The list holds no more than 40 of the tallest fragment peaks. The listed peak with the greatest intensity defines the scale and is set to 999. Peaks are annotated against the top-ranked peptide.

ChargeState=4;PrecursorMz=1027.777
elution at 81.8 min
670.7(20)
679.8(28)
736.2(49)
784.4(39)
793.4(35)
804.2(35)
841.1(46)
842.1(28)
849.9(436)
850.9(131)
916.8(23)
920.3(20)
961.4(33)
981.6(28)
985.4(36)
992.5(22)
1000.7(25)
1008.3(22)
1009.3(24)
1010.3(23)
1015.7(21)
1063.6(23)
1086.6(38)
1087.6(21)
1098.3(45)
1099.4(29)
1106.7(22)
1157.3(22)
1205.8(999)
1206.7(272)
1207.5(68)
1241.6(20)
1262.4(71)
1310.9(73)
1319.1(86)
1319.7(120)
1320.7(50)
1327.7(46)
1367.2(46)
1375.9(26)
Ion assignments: b14++ (793.4), b15++ (849.9), b9 (985.4), y19++ (1106.7), y20++ (1157.3), y21++ (1205.8), y23++ (1319.7), y11 (1327.7), y24++ (1375.9)
Candidate sequences:
1. HLEGM(+15.99)SDQAIMELNLPTGIPIVYELDQNLKPTKPMR | favoured, 75%
2. HLEGMSDQAIM(+15.99)ELNLPTGIPIVYELDQNLKPTKPMR | outside chance, 15%

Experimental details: Digest: trypsin. Ions fragmented via CID. Fragment masses are of low resolution, good to about 0.5 m/z.